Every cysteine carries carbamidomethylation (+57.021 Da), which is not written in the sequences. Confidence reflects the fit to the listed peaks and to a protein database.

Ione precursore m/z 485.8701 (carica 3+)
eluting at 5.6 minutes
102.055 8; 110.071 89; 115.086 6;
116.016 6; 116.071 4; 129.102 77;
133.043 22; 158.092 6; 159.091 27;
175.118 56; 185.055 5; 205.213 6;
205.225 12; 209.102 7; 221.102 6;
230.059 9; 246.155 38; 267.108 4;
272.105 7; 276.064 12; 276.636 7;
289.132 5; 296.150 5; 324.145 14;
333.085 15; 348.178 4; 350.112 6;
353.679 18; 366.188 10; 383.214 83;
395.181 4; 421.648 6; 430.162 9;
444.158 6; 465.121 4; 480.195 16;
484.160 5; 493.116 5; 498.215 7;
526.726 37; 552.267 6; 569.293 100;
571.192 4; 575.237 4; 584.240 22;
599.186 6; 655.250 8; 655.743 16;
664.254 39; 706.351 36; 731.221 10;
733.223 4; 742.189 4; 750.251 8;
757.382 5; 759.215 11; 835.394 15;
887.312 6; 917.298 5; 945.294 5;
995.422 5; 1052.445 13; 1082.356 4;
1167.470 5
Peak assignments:
  102.055 immonium E
  110.071 immonium H
  133.043 immonium C(cam)
  158.092 y1-17
  159.091 immonium W
  175.118 y1
  209.102 int(HA)
  246.155 y2
  267.108 int(EH)
  272.105 b2-17
  276.064 int(CD)
  276.636 y4-17(2+)
  289.132 b2
  296.150 int(HW-28)
  324.145 int(HW)
  333.085 int(CDG)
  353.679 y5(2+)
  366.188 y3-17
  383.214 y3
  395.181 int(WHA)
  444.158 b7(2+)
  480.195 parent-17(3+)
  484.160 int(GCEH)
  493.116 int(CDGC)
  498.215 y7(2+)
  526.726 y8(2+)
  552.267 y4-17
  569.293 y4
  575.237 y9-18(2+)
  584.240 y9(2+)
  655.250 y10-18(2+)
  655.743 y10-17(2+)
  664.254 y10(2+)
  706.351 y5
  733.223 b6-17
  750.251 b6
  835.394 y6
  887.312 b7
  995.422 y7
  1052.445 y8
  1167.470 y9
Interpretation: KCDGCEHWHAR
Conf.: very high
Other possibilities: none
Molecular formula: C59H86N22O18S2; Calculated mass: 1454.5932 Da; Mass error: -3.2 ppm; Matched intensity: 79%; Protein: Laminin subunit alpha-2 (Lama2, Q60675); Protein positions: 1552-1562; Taxon: Mus musculus; Stretches of unproven order: none

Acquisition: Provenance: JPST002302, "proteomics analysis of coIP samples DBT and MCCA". The sample was sourced from Mus musculus. Conditions of this sample: genotype: wild type; treatment: anti-MCCA antibody pull-down. Protein digestion was performed with trypsin. Instrument and fragmentation method: Q Exactive, HCD.